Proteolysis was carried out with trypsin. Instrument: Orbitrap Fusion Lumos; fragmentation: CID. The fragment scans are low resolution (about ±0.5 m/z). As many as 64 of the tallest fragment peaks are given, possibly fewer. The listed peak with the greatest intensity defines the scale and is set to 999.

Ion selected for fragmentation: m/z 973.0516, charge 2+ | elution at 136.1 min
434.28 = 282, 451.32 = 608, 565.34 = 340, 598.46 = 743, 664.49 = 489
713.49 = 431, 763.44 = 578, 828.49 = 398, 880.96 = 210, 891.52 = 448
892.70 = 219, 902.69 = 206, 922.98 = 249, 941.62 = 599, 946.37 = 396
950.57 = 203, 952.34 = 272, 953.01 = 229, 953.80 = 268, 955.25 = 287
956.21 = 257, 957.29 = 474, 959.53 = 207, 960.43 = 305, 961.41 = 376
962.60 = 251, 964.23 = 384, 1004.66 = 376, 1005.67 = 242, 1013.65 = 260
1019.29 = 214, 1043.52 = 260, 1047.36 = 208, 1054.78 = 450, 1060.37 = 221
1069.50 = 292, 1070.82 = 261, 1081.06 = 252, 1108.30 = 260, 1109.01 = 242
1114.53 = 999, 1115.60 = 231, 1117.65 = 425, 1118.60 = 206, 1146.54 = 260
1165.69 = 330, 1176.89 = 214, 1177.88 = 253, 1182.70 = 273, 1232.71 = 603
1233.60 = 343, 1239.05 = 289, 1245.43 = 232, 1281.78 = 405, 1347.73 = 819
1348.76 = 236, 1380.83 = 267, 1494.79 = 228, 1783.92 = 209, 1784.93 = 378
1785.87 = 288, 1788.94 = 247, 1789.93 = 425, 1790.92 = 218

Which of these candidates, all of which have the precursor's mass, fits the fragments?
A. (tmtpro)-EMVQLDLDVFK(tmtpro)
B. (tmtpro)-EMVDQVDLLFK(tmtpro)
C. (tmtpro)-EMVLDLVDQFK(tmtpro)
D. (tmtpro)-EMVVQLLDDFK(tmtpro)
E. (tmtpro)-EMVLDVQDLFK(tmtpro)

D

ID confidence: 0.99
Fragment matches:
434.28,b1
451.32,y1
565.34,b2
598.46,y2
664.49,b3
713.49,y3
763.44,b4
828.49,y4
891.52,b5
892.70,b5 iso1
941.62,y5
964.23,parent-H2O^2
1004.66,b6
1005.67,b6 iso1
1054.78,y6
1117.65,b7
1118.60,b7 iso1
1182.70,y7
1232.71,b8
1233.60,b8 iso1
1281.78,y8
1347.73,b9
1348.76,b9 iso1
1380.83,y9
1494.79,b10